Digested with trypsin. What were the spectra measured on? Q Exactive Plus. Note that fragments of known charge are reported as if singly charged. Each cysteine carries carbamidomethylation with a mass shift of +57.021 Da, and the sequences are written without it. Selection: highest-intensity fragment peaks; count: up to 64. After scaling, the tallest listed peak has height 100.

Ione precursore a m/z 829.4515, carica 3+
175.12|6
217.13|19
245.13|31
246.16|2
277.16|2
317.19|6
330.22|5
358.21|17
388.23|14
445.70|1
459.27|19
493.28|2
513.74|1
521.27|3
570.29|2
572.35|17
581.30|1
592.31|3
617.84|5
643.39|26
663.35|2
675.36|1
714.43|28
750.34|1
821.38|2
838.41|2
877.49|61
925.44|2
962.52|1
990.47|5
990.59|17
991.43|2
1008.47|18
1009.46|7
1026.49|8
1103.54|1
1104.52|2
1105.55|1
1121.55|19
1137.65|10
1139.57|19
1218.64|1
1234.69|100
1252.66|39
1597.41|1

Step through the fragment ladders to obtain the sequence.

Precursor: m/z 829.4515; charge: 3+; neutral mass: 2485.333 Da.

y ladder as read from the C-terminus, with water plus a proton (19.018) as the base:
y1 175.12: +156.10 = R
y2 246.16: +71.04 = A
y3 317.19: +71.03 = A
y4 388.23: +71.04 = A
y5 459.27: +71.04 = A
y6 572.35: +113.08 = L/I
y7 643.39: +71.04 = A
y8 714.43: +71.04 = A
y9 877.49: +163.06 = Y
y10 990.59: +113.10 = L/I
y11 1137.65: +147.06 = F
y12 1234.69: +97.04 = P
Whole peptide (MH+) minus the last y ion: 1251.65 = a stretch that the mass alone does not identify

Take a proton (1.007) as the start and read the b series from the N-terminus:
b ion 581.30: +580.29 = a stretch that the mass alone does not identify
b ion 838.41: +257.11 = a gap consistent with A + W, or E + Q
b ion 925.44: +87.03 = S
b ion 1026.49: +101.05 = T
b ion 1139.57: +113.08 = L/I
b ion 1252.66: +113.09 = L/I

What the steps support is [gap 580.29][gap 257.11]STLLPFLYAALAAAAR; they leave the rest open. Any L could be I.

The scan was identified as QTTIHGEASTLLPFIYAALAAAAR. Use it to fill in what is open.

- QTTIH: calculated 580.297, observed 580.29
- GEA: calculated 257.101, observed 257.11
The whole peptide comes to 2485.333 Da, against 2485.333 measured.

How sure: 99%
Explained peaks: y12+ 1234.69 | y9+ 877.49 | b12+ 1252.66 | internal PF 245.13 | y8+ 714.43 | y7+ 643.39 | internal PF-CO 217.13 | b11-H2O+ 1121.55 | y5+ 459.27 | b11+ 1139.57 | b10-H2O+ 1008.47 | y10+ 990.59 | internal LPF 358.21 | y6+ 572.35 | y4+ 388.23 | y11+ 1137.65 | b10+ 1026.49 | b10-NH3+ 1009.46 | y3+ 317.19 | y1+ 175.12 | y12++ 617.84 | internal PFIYA 592.31 | internal PFIY 521.27 | y2+ 246.16 | b8+ 838.41 | internal PFIYAA 663.35 | b9+ 925.44 | b11++ 570.29 | internal IY 277.16 | b8-NH3+ 821.38 | b13++ 675.36 | b5+ 581.30 | b7-NH3+ 750.34 | b10++ 513.74